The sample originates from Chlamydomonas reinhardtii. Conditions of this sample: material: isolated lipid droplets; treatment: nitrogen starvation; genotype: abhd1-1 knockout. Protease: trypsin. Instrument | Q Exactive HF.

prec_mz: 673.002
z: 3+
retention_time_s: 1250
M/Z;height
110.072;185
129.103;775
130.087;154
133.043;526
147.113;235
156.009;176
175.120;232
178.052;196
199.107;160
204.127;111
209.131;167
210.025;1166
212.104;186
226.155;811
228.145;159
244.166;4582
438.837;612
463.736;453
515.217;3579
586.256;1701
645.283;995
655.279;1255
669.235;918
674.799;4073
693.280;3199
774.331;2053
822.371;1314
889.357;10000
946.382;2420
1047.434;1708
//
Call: ARGDDASTN[Deamidated]GTKQQGATLPK (0.90)
Chemical formula: C81H137N27O33 | Calculated mass: 2015.9872 Da | Bonds covered: 9 of 19 | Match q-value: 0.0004 | Observed mass: 2015.984 Da | Order taken from the database: A1-R2, G3-D5, S7-T8, K12-L18
Marked peaks: 129.103 [y1-H2O], 130.087 [y1-NH3], 147.113 [y1], 226.155 [y2-H2O], 228.145 [b2], 244.166 [y2], 515.217 [b5], 586.256 [b6], 655.279 [b7-H2O], 774.331 [b8], 822.371 [b17-NH3(2+)], 889.357 [b9], 946.382 [b10], 1047.434 [b11]